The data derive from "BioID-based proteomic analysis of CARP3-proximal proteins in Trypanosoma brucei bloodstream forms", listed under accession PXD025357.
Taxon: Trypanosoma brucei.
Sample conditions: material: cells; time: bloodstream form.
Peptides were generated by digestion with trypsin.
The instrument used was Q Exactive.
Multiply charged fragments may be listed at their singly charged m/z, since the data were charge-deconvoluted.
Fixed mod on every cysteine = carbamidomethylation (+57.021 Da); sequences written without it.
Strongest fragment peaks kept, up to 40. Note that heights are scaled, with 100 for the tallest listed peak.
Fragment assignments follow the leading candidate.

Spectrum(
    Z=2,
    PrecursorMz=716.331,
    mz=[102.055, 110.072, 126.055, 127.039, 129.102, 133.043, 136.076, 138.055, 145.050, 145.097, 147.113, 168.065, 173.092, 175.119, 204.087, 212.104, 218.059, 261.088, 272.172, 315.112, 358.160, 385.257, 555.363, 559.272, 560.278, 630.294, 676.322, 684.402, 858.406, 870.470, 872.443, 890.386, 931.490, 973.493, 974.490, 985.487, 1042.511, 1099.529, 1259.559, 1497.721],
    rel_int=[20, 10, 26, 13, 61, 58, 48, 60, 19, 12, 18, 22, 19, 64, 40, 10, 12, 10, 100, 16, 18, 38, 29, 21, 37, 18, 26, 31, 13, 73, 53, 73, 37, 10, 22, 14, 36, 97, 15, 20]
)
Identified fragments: 175.12: y1 +R | 272.17: y2 +P | 385.26: y3 +I | 555.36: y5 +GI | 684.40: y6 +E | 870.47: y8 +GE | 985.49: y9 +D | 1042.51: y10 +G | 1099.53: y11 +G | 1259.56: y12 +C | 630.29: y12++ | 173.09: b2 +AT | 315.11: b3-H2O | 145.10: a2 | 218.06: internal-CG | 102.06: imm E | 133.04: imm C(cam)
Candidate sequences:
1) ATCGGDGEEGIIPR (99%)
Molecular formula: C57H94N18O23S; Backbone bonds with an ion: 10 of 13; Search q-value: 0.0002; Observed mass: 1430.647 Da